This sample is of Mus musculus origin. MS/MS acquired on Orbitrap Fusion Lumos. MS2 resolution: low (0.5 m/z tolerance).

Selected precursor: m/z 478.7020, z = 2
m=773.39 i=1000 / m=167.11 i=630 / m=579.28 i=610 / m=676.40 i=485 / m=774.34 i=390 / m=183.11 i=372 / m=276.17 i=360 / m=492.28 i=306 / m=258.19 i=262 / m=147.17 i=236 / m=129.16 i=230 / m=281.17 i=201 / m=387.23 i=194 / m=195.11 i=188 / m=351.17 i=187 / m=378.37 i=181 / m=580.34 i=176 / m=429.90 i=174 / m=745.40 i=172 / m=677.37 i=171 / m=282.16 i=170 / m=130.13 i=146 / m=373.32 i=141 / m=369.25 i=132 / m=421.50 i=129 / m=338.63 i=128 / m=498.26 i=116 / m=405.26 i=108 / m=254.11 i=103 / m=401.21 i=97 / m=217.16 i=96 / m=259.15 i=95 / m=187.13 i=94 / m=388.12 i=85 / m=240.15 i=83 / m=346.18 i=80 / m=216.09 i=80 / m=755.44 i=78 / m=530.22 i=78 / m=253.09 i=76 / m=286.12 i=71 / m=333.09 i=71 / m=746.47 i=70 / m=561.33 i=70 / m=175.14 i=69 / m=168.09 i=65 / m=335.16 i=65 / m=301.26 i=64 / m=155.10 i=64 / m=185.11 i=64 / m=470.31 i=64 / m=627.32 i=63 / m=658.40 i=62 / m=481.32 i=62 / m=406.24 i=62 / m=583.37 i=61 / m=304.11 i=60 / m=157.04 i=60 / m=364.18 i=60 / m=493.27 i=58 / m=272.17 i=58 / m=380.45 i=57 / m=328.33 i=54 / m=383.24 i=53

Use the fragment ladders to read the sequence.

Precursor m/z = 478.7020, charge = 2+, neutral mass = 955.389 Da.

y series from the C-terminal end, starting value H2O + H+ (19.018):
y1 147.17: +128.15 = K/Q
y2 276.17: +129.00 = E
y3 405.26: +129.09 = E
y4 492.28: +87.02 = S
y5 579.28: +87.00 = S
y6 676.40: +97.12 = P
What is left from the last y ion to MH+: 280.00 = a gap (residues unknown)

From these steps alone: [280.00 Da]PSSEE(K/Q).

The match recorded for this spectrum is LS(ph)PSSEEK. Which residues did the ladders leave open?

The gap of 280.00 is LS(ph), calculated 280.082.
Peptide mass: 955.390 Da (calculated).

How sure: firm
Fragment matches: 129.16 = y(1)-H2O+ | 147.17 = y(1)+ | 183.11 = b(2)-H3PO4+ | 253.09 = a(2)+ | 258.19 = y(2)-H2O+ | 276.17 = y(2)+ | 281.17 = b(2)+ | 338.63 = y(6)++ | 373.32 = y(7)-H3PO4++ | 387.23 = y(3)-H2O+ | 405.26 = y(3)+ | 429.90 = precursor-H3PO4++ | 492.28 = y(4)+ | 493.27 = y(4)+ isotope | 561.33 = y(5)-H2O+ | 579.28 = y(5)+ | 580.34 = y(5)+ isotope | 583.37 = b(6)-H3PO4+ | 658.40 = y(6)-H2O+ | 676.40 = y(6)+ | 677.37 = y(6)+ isotope | 745.40 = y(7)-H3PO4+ | 746.47 = y(7)-H3PO4+ isotope